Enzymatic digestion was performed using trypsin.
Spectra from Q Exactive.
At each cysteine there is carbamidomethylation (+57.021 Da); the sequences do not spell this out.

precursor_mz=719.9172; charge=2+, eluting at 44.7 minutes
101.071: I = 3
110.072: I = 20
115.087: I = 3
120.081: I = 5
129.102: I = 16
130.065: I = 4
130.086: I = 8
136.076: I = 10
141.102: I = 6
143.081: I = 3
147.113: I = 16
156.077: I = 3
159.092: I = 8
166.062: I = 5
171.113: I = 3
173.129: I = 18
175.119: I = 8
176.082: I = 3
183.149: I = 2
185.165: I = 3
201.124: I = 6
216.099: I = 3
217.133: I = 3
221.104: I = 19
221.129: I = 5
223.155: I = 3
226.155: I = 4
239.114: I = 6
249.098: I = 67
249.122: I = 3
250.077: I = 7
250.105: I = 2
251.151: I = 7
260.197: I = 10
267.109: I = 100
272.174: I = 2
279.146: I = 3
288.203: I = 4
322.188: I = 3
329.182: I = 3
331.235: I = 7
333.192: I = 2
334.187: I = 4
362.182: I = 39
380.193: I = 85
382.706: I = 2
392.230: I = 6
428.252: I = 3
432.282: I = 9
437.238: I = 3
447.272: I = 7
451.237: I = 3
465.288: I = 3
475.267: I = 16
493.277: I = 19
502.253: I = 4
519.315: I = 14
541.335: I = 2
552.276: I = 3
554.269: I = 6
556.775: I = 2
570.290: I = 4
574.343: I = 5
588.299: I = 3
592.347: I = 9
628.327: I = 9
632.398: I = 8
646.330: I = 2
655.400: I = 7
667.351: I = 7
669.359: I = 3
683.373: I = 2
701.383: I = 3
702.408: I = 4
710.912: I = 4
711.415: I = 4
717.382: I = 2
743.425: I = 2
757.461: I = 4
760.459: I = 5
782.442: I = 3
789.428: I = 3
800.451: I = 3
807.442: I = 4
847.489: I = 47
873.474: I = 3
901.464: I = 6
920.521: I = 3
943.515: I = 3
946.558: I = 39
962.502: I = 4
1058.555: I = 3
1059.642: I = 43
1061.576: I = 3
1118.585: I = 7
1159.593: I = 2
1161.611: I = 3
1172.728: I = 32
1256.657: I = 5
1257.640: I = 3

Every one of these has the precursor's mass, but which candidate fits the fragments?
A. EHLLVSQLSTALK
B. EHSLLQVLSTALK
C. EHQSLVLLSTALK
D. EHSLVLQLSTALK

A, sequence EHLLVSQLSTALK. For the b and y ions, the match counts are 18 for A, 11 for B, 11 for C and 12 for D.

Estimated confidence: 99%
Labelled peaks: 267.109 b_2, 380.193 b_3, 249.098 b_2-H2O, 847.489 y_8, 1059.642 y_10, 362.182 b_3-H2O, 946.558 y_9, 1172.728 y_11, 110.072 imm H, 493.277 b_4, 173.129 internal LS-CO, 147.113 y_1, 129.102 y_1-H2O, 475.267 b_4-H2O, 519.315 y_5, 260.197 y_2, 592.347 b_5, 432.282 y_4, 130.086 y_1-NH3, 632.398 y_6, 331.235 y_3, 251.151 internal HL, 655.400 y_12++, 201.124 internal LS, 239.114 a_2, 760.459 y_7, 711.415 precursor-H2O++ M+1, 807.442 b_7, 710.912 precursor-H2O++, 329.182 internal SQL, 101.071 imm Q, 789.428 b_7-H2O, 216.099 internal SQ, 920.521 b_8, 223.155 internal HL-CO, 428.252 internal LVSQ, 743.425 y_7-NH3